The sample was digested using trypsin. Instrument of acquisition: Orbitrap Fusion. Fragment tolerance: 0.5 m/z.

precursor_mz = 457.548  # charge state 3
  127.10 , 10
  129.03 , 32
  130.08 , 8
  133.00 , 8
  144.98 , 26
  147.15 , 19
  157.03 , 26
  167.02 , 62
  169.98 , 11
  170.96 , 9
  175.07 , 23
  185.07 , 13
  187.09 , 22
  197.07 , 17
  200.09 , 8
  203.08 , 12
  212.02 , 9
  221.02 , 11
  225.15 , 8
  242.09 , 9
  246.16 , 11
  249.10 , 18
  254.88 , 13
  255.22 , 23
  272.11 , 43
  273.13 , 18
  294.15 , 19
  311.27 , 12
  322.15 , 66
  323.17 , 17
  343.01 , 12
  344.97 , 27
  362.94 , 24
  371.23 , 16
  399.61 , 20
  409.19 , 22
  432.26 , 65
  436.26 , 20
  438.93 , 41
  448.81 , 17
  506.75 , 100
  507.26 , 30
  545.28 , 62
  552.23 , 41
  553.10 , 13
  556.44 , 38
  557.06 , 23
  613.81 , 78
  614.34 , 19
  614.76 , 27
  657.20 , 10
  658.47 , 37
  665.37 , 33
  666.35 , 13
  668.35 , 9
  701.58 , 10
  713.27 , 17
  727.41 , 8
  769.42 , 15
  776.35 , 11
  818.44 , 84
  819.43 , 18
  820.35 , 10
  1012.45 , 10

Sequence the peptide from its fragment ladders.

Neutral precursor mass: 1369.622 Da, from m/z 457.548 at charge 3+.

Starting from water plus a proton (19.018), the y series reads from the C-terminus:
y1 175.07: +156.05 = R
y2 272.11: +97.04 = P
y3 432.26: +160.15 = C(+57.02)
y4 545.28: +113.02 = L/I
y5 658.47: +113.19 = L/I
y6 818.44: +159.97 = C(+57.02)
y7 1012.45: +194.01 = H(+57.02)
Gap between the last y ion and the whole peptide (MH+): 358.18 = an unresolved gap

b series read N-terminus first; origin at a proton (1.007):
b2 144.98: +143.97 = a gap that could be G + S
b 713.27: +568.29 = an unresolved gap

The complement of y 1012.45 lies 214.21 from b 144.98: a gap that could be D + V, or L/I + T

Combined: {143.97}{214.21}H(cam)C(cam)LLC(cam)PR. These steps give only the mass of each gap. Each L may be isoleucine.

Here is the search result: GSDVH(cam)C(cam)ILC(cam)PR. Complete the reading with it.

143.97 Da is GS, whose residues add up to 144.053.
214.21 Da is DV, whose residues add up to 214.095.
Peptide mass: 1369.623 Da (calculated).

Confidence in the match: 0.90
Labelled peaks: 506.75 y7++; 818.44 y6; 613.81 y9++; 432.26 y3; 545.28 y4; 272.11 y2; 438.93 y10+++; 556.44 y8++; 658.47 y5; 144.98 b2; 157.03 y1-H2O; 175.07 y1; 255.22 y2-NH3; 819.43 y6 isotope; 713.27 b6; 1012.45 y7; 657.20 y10++; 127.10 b2-H2O; 242.09 b3-H2O